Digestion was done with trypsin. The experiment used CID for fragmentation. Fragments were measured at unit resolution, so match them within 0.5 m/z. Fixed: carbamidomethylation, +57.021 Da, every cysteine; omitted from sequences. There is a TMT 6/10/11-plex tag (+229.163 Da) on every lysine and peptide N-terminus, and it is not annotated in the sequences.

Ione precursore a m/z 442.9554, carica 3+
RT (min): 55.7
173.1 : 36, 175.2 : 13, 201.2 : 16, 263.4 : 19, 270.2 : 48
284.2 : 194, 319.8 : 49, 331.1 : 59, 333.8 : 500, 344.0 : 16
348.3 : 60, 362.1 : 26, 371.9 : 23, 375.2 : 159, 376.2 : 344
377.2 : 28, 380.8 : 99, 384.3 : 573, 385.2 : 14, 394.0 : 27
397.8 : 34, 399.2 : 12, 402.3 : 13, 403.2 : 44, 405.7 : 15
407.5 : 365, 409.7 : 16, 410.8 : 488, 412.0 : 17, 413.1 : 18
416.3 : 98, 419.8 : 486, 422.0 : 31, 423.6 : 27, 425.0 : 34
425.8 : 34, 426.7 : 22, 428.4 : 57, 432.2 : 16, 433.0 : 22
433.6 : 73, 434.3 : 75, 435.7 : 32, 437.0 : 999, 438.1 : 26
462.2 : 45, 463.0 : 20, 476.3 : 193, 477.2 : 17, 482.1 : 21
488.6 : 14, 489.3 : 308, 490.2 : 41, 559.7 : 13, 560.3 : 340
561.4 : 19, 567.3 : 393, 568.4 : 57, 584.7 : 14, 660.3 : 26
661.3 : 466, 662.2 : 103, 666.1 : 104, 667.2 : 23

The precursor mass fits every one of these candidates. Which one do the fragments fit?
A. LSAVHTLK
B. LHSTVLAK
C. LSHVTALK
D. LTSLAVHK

The answer is C, LSHVTALK. The counts of b and y ions that match are 4 for A, 7 for B, 13 for C and 3 for D.

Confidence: very strong, 98%
Assigned peaks: 284.2 b3 2+, 331.1 y4 2+, 333.8 b4 2+, 375.2 b5-H2O 2+, 376.2 y1, 377.2 y1 M+1, 380.8 y5 2+, 384.3 b5 2+, 410.8 b6-H2O 2+, 419.8 b6 2+, 437.0 precursor-H2O 3+, 476.3 b7 2+, 489.3 y2, 490.2 y2 M+1, 560.3 y3, 561.4 y3 M+1, 567.3 b3, 568.4 b3 M+1, 661.3 y4, 662.2 y4 M+1